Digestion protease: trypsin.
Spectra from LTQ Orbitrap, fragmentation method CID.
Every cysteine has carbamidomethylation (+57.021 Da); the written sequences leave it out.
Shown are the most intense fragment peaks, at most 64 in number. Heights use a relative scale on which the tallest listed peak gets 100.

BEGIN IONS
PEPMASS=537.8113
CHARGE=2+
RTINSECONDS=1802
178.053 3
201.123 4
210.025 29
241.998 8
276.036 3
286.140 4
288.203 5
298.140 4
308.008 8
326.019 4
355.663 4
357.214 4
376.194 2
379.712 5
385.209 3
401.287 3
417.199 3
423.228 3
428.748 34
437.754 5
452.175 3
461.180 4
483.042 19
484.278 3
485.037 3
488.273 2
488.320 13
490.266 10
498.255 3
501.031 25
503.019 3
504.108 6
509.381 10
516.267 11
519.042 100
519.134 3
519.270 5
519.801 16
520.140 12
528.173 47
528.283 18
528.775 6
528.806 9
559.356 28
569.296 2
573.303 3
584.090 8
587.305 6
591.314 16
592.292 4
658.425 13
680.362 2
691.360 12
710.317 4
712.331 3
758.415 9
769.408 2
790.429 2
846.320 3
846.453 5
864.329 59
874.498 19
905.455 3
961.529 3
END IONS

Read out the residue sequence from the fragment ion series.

Precursor m/z 537.8113, charge 2+, neutral mass 1073.608 Da.

The y series goes from the C-terminus, and its starting value is water plus a proton (19.018):
y2 288.203: +269.185 = a gap that fits L/I + R (order open)
y3 401.287: +113.084 = L/I
y4 488.320: +87.033 = S
y5 559.356: +71.036 = A
y6 658.425: +99.069 = V
y8 874.498: +216.073 = a gap that fits D + T, or E + S (order open)
y9 961.529: +87.031 = S
From the last y ion to the whole peptide (MH+): 113.09 = L/I

b ladder as read from the N-terminus, with a proton (1.007) as the base:
b2 201.123: +200.116 = a gap that fits L/I + S, or T + V (order open)
b4 417.199: +216.076 = a gap that fits D + T, or E + S (order open)
b5 516.267: +99.068 = V
b6 587.305: +71.038 = A

These steps get as far as LS[216.076]VASL[269.185], leaving the gaps open. Each L may be isoleucine.

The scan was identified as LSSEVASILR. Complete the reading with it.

SE accounts for the 216.076 gap (calc. 216.075).
LR accounts for the 269.185 gap (calc. 269.185).
Calculated mass 1073.608 Da; observed 1073.608 Da.

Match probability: 0.99
Ions assigned:
m/z 201.123: b2
m/z 288.203: y2
m/z 401.287: y3
m/z 417.199: b4
m/z 428.748: y8-H2O++
m/z 437.754: y8++
m/z 488.273: a5
m/z 488.320: y4
m/z 498.255: b5-H2O
m/z 516.267: b5
m/z 528.806: parent-H2O++
m/z 559.356: y5
m/z 569.296: b6-H2O
m/z 587.305: b6
m/z 658.425: y6
m/z 769.408: b8-H2O
m/z 874.498: y8
m/z 961.529: y9